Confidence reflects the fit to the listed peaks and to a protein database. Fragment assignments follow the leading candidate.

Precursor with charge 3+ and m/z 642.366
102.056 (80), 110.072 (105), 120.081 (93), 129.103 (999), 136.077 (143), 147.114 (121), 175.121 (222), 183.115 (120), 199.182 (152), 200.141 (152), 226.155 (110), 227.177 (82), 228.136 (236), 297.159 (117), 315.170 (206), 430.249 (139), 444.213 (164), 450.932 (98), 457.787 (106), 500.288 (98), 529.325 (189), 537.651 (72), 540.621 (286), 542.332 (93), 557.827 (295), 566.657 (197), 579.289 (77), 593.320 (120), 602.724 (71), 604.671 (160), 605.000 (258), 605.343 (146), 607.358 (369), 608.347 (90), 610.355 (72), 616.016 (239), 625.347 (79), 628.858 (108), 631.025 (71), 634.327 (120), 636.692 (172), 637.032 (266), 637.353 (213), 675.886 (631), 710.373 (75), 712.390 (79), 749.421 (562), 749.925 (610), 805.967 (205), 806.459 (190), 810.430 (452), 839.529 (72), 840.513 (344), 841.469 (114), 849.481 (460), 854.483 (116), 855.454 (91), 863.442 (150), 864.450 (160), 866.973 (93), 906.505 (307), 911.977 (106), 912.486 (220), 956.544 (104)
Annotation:
y1+ +R 175.121
y4+ +PTR 529.325
y8++ 457.787
y10++ +AE 557.827
y11++ +V 607.358
y12++ +H 675.886
y13++ +F 749.421
y14++ +L 805.967
y14+++ 537.651
y15++ +S 849.481
y15+++ 566.657
y16++ +N 906.505
y16+++ 604.671
b2+ +LN 228.136
b3+ +S 315.170
b6+ +LFH 712.390
b3-H2O+ 297.159
b16-H2O++ 866.973
a2+ 200.141
prec-NH3+++ 636.692
imm. E 102.056
imm. H 110.072
imm. F 120.081
y16+++ isotope 605.000
prec-NH3+++ isotope 637.032
y13++ isotope 749.925
Sequence: LNSLFHVAESGKIPTRR
How sure: very strong
Modified residues: none | Intensity explained: 50% | Cleavages seen: 10 of 16 | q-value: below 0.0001 | Source protein: Glutamate synthase large subunit domain 1 stand-alone protein (DEACI_1340, A0A8S0XVY5) | Residues: 81-97 | Taxon: Acididesulfobacillus acetoxydans | Measured neutral mass: 1924.076 Da | Residues the ladder does not order: A8-E9, S10-I13, P14-R16

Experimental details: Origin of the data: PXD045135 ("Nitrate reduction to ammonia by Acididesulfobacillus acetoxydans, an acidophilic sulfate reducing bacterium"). Species of origin: Acididesulfobacillus acetoxydans. Sample details: strain: DSM 29876; material: cells; medium: anoxic basal medium with glycerol and yeast extract; time: mid-exponential phase; treatment: sulfate as electron acceptor (20 mM sulfate). Digested with trypsin. The peptide ions were fragmented by HCD; the mass spectrometer was Orbitrap Exploris 480.